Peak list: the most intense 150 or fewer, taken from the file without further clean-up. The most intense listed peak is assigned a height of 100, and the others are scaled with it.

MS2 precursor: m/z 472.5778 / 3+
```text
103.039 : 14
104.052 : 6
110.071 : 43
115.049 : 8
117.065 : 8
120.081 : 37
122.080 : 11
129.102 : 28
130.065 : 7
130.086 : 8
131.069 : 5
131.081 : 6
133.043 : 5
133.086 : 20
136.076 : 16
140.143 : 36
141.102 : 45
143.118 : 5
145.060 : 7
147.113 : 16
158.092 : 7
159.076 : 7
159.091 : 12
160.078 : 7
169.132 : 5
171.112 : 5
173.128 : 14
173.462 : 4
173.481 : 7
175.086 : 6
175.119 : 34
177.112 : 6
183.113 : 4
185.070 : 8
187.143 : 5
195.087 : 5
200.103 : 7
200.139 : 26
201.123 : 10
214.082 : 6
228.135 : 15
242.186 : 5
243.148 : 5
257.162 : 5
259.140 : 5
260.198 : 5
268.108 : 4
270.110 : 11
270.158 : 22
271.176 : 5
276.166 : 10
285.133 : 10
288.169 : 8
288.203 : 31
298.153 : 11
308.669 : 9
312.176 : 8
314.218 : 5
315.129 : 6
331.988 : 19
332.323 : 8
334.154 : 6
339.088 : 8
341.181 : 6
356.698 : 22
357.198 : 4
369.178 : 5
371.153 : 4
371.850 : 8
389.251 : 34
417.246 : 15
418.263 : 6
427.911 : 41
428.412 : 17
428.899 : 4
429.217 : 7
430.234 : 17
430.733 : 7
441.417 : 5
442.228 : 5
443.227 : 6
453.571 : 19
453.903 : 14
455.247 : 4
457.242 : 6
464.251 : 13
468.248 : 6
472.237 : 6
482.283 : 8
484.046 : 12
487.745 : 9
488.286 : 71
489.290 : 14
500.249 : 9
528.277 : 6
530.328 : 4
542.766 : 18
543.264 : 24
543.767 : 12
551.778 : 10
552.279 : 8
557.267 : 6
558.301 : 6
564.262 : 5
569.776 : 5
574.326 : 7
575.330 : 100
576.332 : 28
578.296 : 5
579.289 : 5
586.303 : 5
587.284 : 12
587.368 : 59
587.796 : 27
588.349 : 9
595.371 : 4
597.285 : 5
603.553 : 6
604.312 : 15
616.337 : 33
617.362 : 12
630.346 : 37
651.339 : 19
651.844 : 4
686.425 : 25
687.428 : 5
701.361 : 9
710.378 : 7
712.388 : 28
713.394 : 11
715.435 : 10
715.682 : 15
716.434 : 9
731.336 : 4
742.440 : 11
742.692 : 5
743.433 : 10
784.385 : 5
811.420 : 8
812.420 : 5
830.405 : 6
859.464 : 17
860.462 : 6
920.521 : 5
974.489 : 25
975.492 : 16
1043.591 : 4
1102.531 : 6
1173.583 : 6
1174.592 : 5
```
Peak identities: y4+ at 575.33; immonium H at 110.07; immonium F at 120.08; y1+ at 175.12; y3+ at 389.25; y4+ isotope at 576.33; y5+ at 712.39; y7+ at 974.49; y8-NH3++ at 543.26; y5++ at 356.70; y8-H2O++ at 542.77; y6++ at 430.23; y6+ at 859.46; y7+ isotope at 975.49; y8-NH3++ isotope at 543.77; immonium W at 159.09; y5+ isotope at 713.39; y2+ at 276.17; y8++ at 551.78; y7++ at 487.75; y4++ at 288.17; y8++ isotope at 552.28; y6++ isotope at 430.73; y1-NH3+ at 158.09; b4+ at 557.27; y9+ at 1173.58; y8+ at 1102.53; y4-NH3+ at 558.30; y6+ isotope at 860.46; internal AQD at 315.13; y2-NH3+ at 259.14; y9+ isotope at 1174.59; y9-H2O++ at 578.30; y5++ isotope at 357.20
Best match: K[GG]AQDFHWLTR (0.99)
Modifications: a diglycine remnant of ubiquitin on K1 | Elemental formula: C64H94N20O17 | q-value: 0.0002 | Protein match: 2-hydroxyacyl-CoA lyase 1 (Hacl1, Q9QXE0) | Location: 569-578 | Organism: Mus musculus | Measured neutral mass: 1414.712 Da

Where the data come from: Species of origin: Mus musculus. The sample: material: liver tissue; health: tumour-adjacent tissue. The digesting enzyme was trypsin. Precursors were fragmented using HCD; instrument: Orbitrap Fusion.